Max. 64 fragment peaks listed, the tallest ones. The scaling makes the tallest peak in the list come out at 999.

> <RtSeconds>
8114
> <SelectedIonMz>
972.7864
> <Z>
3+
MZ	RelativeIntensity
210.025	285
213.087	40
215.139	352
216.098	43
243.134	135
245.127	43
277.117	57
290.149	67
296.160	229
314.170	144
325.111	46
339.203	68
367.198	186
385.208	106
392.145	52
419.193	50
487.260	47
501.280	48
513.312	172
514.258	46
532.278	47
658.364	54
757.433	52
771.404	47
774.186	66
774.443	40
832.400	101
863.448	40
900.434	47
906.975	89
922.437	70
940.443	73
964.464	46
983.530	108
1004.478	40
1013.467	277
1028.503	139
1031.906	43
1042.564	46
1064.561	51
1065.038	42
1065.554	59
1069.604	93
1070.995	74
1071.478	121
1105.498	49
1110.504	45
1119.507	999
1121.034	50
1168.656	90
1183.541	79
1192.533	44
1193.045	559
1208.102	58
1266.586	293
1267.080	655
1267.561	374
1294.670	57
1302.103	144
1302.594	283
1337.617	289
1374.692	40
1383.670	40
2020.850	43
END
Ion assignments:
513.31,y4
771.40,y6 +EE
900.43,y7 +E
1192.53,y9 +YE
1013.47,y15 2+
1071.00,y16 2+ +D
1119.51,y17 2+ +P
1193.05,y18 2+ +F
1266.59,y19 2+ +F
1302.10,y20 2+ +A
1337.62,y21 2+ +A
243.13,b2 +EI
314.17,b3 +A
385.21,b4 +A
532.28,b5 +F
1004.48,y15-H2O 2+
1110.50,y17-H2O 2+
296.16,b3-H2O
367.20,b4-H2O
514.26,b5-H2O
215.14,a2
213.09,internal PD
245.13,internal FP
290.15,internal AAF
339.20,internal PQL
1267.08,y19 2+ 13C
1302.59,y20 2+ 13C
Assignment: EIAAFFPDFSEQRWYEEEEPQLR - 0.99
Chemical formula: C134H186N32O42 | Theoretical neutral mass: 2915.3402 Da | Backbone bonds with an ion: 11 of 22 | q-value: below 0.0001 | Observed mass: 2915.337 Da | Order not fixed by the main ion series: E1-I2, F9-W14, Y15-E16, P20-R23

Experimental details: The study covers Homo sapiens and Mus musculus. Proteins were proteolysed with trypsin. Note that the instrument was Q Exactive.